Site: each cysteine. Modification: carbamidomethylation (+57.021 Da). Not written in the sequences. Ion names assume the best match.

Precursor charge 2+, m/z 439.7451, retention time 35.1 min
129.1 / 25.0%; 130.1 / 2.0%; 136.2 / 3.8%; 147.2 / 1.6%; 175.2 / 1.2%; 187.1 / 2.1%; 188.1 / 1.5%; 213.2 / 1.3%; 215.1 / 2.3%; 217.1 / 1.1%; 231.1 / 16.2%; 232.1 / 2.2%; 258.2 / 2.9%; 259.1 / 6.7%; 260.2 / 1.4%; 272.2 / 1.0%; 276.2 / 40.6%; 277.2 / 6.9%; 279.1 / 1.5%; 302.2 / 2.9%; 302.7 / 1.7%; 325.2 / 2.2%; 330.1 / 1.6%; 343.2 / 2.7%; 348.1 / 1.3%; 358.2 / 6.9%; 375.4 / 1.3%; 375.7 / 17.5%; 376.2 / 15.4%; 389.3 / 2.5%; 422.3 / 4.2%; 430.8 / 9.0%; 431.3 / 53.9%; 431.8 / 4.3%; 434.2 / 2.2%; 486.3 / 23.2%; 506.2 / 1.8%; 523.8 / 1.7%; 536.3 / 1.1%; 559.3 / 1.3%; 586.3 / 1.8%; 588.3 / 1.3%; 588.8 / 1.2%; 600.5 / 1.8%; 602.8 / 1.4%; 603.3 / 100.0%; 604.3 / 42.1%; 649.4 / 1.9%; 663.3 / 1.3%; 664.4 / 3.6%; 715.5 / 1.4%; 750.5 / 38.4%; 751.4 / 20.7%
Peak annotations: 343.2 (y3 +PAR), 603.3 (y5 +PY), 302.2 (y5(2+)), 750.5 (y6 +F), 375.7 (y6(2+)), 276.2 (b2 +KF), 325.2 (y3-H2O), 258.2 (b2-H2O), 259.1 (b2-NH3), 430.8 (precursor-H2O(2+)), 136.2 (imm(Y)), 604.3 (y5+i), 751.4 (y6+i)
Best candidate: KFPYPAR [99%]
Molecular formula: C43H63N11O9 | Bond coverage: 3 of 6 | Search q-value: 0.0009 | Source protein: plastoquinol--plastocyanin reductase (AB1Y20_010251, A0AB34K3G1)

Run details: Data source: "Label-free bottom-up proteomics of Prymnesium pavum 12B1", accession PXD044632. Taxon: Prymnesium parvum. Protease used: trypsin. Spectra from Orbitrap Fusion, fragmentation method CID. Fragment m/z values are accurate only to about 0.5.